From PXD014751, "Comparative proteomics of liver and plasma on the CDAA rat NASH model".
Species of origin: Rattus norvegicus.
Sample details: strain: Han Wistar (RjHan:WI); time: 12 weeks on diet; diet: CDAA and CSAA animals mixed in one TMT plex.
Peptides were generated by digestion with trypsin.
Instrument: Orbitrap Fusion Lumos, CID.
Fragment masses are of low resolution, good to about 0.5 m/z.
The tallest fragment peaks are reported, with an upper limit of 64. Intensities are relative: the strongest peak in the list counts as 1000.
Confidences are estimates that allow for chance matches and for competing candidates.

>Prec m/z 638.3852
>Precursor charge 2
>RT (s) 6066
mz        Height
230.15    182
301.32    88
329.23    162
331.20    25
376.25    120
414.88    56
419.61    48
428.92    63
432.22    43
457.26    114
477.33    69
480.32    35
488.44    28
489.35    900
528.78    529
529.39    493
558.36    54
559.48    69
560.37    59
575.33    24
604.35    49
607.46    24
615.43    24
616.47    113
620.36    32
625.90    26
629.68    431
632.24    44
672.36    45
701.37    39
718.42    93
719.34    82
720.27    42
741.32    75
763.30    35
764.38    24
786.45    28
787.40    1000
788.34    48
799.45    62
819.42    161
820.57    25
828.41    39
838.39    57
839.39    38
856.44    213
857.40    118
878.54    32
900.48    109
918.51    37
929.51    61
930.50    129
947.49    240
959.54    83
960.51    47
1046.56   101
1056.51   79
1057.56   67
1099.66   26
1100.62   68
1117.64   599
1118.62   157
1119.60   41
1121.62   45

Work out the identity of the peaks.
a1: 301.32
b1: 329.23
y1: 376.25
b2: 457.26
y2: 489.35
b3: 558.36
y3: 604.35
prec-H2O(2+): 629.68
b4: 672.36
y4-NH3: 701.37
y4: 718.42
b5: 787.40
b5 isotope: 788.34
y5: 819.42
y5 isotope: 820.57
b6: 900.48
y6-H2O: 929.51
y6-NH3: 930.50
y6: 947.49

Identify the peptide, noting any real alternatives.
[+229.1629]-VQTNDLK[+229.1629]
Chance of being right: 0.99
Other possibilities: none